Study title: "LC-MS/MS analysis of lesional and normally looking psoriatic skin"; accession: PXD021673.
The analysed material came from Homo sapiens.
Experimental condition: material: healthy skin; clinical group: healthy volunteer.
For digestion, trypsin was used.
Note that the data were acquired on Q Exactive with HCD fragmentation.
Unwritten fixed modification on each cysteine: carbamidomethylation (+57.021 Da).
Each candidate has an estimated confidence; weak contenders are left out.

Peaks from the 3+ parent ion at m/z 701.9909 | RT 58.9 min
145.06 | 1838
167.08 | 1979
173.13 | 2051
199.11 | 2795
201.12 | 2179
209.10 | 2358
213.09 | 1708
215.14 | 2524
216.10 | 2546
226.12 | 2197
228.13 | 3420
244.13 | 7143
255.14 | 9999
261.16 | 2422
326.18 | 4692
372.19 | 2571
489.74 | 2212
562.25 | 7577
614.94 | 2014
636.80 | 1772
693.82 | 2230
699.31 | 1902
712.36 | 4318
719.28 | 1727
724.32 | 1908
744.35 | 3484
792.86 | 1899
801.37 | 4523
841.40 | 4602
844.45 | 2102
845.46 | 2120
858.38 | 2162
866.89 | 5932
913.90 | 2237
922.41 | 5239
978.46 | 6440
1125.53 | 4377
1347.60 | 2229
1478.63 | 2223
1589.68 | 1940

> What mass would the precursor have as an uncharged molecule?
2102.951 Da, the result of (m/z minus 1.00728) times 3.

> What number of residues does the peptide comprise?
Peptide length = 19 residues.

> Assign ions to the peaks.
y2 = 255.14; y3 = 326.18; y7 = 712.36; y8 = 841.40; y9 = 978.46; y9^2 = 489.74; y10 = 1125.53; y11^2 = 636.80; y12^2 = 693.82; y13^2 = 744.35; y14^2 = 801.37; y15^2 = 866.89; b2 = 145.06; b3 = 244.13; b4 = 372.19; y14-17^2 = 792.86; y15-17^2 = 858.38; y16-17^2 = 922.41; b3-18 = 226.12; internal AH = 209.10; internal NT = 216.10; internal VQ = 228.13

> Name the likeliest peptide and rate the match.
SGVQMNTNFFHESGLEAHV - confident

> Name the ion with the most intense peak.
Identity of m/z 255.14: y2 - the last 2 residues (HV), charge 1+.

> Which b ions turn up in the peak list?
b2, b3 and b4.